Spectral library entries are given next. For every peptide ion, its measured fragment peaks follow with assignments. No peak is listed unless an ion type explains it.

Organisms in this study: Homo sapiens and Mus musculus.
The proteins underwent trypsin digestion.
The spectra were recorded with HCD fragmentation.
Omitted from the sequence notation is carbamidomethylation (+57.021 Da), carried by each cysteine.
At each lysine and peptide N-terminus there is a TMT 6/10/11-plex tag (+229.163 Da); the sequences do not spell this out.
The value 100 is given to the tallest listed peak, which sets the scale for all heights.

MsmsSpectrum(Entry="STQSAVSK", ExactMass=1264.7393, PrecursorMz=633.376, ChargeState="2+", MZ=np.array([171.113, 230.114, 230.170, 289.207, 317.202, 376.275, 390.255, 418.250, 463.307, 475.274, 518.313, 528.299, 546.308, 562.375, 624.371, 676.381, 686.367, 704.377, 720.444, 775.449, 803.444, 831.482, 848.502, 873.458, 890.475, 949.548]), RelativeIntensity=np.array([2, 4, 100, 11, 26, 28, 7, 16, 47, 4, 9, 3, 23, 20, 16, 13, 5, 36, 21, 8, 26, 3, 8, 3, 9, 14]), annotation=["int(AV)", "int(TQ)", "whole tag", "a_1", "b_1", "y_1", "a_2", "b_2", "y_2", "y_7²⁺", "a_3", "b_3-H2O", "b_3", "y_3", "parent-H2O²⁺", "a_5", "b_5-H2O", "b_5", "y_5", "a_6", "b_6", "y_6-NH3", "y_6", "b_7-NH3", "b_7", "y_7"])
Est. probability: 0.98

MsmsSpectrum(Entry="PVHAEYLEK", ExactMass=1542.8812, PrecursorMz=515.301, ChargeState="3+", MZ=np.array([110.071, 136.075, 173.092, 201.086, 209.103, 230.170, 244.158, 265.118, 282.178, 293.112, 317.697, 364.150, 376.275, 382.218, 398.296, 426.291, 463.750, 487.307, 505.318, 509.296, 535.355, 563.349, 618.401, 634.386, 735.434, 763.430, 781.463, 892.494, 898.499, 910.505, 926.492, 981.542]), RelativeIntensity=np.array([37, 18, 2, 6, 2, 25, 1, 3, 100, 2, 40, 3, 42, 77, 14, 71, 18, 10, 67, 1, 9, 26, 41, 8, 2, 15, 25, 4, 2, 11, 4, 5]), annotation=["Imm-H", "Imm-Y", "int(AE-CO)", "int(AE)", "int(HA)", "whole tag", "y_2-H2O²⁺", "int(EY-CO)", "b_3²⁺", "int(EY)", "b_4²⁺", "int(AEY)", "y_1", "b_5²⁺", "a_2", "b_2", "b_6²⁺", "y_2-H2O", "y_2", "parent-H2O³⁺", "a_3", "b_3", "y_3", "b_4", "a_5", "b_5", "y_4", "y_5-H2O", "a_6", "y_5", "b_6", "y_6"])
Est. probability: 0.99

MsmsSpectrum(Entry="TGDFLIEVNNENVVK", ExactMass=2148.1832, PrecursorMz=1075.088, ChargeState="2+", MZ=np.array([230.170, 303.223, 331.218, 376.275, 388.235, 475.343, 503.266, 574.416, 622.339, 650.334, 688.453, 735.420, 763.416, 876.498, 931.532, 1005.543, 1045.572, 1066.077, 1066.571, 1104.610, 1144.640, 1218.651, 1273.678, 1386.780, 1575.767, 1773.890]), RelativeIntensity=np.array([100, 5, 8, 70, 4, 27, 65, 6, 5, 28, 13, 14, 45, 27, 8, 26, 9, 8, 13, 12, 11, 6, 11, 7, 6, 4]), annotation=["whole tag", "a_1", "b_1", "y_1", "b_2", "y_2", "b_3", "y_3", "a_4", "b_4", "y_4", "a_5", "b_5", "b_6", "y_6", "b_7", "y_7", "parent-H2O²⁺", "parent-NH3²⁺", "b_8", "y_8", "b_9", "y_9", "y_10", "b_12", "b_14"])
Est. probability: 0.90

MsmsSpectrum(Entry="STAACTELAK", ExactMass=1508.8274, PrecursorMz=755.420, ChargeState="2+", MZ=np.array([230.170, 289.206, 317.203, 376.276, 390.257, 418.251, 447.313, 461.290, 489.287, 560.324, 560.403, 689.441, 720.364, 746.911, 821.391, 922.455, 950.460, 1063.537]), RelativeIntensity=np.array([100, 8, 26, 31, 8, 16, 23, 6, 18, 14, 8, 5, 9, 12, 4, 5, 13, 5]), annotation=["whole tag", "a_1", "b_1", "y_1", "a_2", "b_2", "y_2", "a_3", "b_3", "b_4", "y_3", "y_4", "b_5", "parent-NH3²⁺", "b_6", "a_7", "b_7", "b_8"])
Est. probability: 0.99

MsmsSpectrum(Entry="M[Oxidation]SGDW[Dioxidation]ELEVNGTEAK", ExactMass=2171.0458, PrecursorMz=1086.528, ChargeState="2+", MZ=np.array([230.170, 376.276, 377.206, 400.240, 447.313, 457.262, 558.346, 572.288, 576.356, 636.288, 677.403, 734.424, 790.357, 831.441, 848.467, 919.398, 947.535, 983.405, 1054.530, 1058.566, 1076.576, 1096.471, 1161.524, 1189.661, 1225.521, 1260.595, 1318.697, 1374.635, 1431.666, 1519.747, 1536.769, 1661.751, 1708.814, 1795.842]), RelativeIntensity=np.array([93, 37, 7, 8, 40, 5, 4, 42, 19, 4, 10, 24, 11, 6, 30, 30, 20, 5, 100, 3, 13, 3, 37, 9, 5, 12, 4, 9, 4, 9, 5, 4, 5, 4]), annotation=["whole tag", "y_1", "b_1", "b_2-CH4SO", "y_2", "b_3-CH4SO", "y_3-H2O", "b_4-CH4SO", "y_3", "b_4", "y_4", "y_5", "b_5-CH4SO", "y_6-NH3", "y_6", "b_6-CH4SO", "y_7", "b_6", "parent-CH4SO²⁺", "y_8-H2O", "y_8", "b_7", "b_8-CH4SO", "y_9", "b_8", "b_9-CH4SO", "y_10", "b_10-CH4SO", "b_11-CH4SO", "y_11-NH3", "y_11", "b_13-CH4SO", "y_13", "y_14"])
Est. probability: 0.90